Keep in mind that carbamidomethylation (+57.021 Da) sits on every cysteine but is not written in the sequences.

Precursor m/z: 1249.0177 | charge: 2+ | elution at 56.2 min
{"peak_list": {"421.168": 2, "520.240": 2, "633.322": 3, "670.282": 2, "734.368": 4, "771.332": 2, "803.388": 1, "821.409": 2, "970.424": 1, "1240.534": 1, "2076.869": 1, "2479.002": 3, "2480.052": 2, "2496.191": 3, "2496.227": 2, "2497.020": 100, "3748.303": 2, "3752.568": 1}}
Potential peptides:
- AYGEVLTSCCGEAEAQTCFDTK: good
Mods: only the fixed ones
Elemental formula: C102H157N27O40S3
Precursor mass error: -1.4 ppm
Explained intensity: 89%
Backbone bonds with an ion: 8 of 21
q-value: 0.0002
Order not fixed by the main ion series: A1-E4, C9-E14, A15-Q16, C18-K22
Annotated peaks:
m/z 670.28: y5
m/z 771.33: y6
m/z 970.42: y8
m/z 2076.87: y18
m/z 421.17: b4
m/z 520.24: b5
m/z 633.32: b6
m/z 734.37: b7
m/z 821.41: b8
m/z 803.39: b8-H2O
m/z 2497.02: precursor

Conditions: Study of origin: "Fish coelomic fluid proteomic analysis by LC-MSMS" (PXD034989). Digestion protease: trypsin. Data acquired on timsTOF Pro.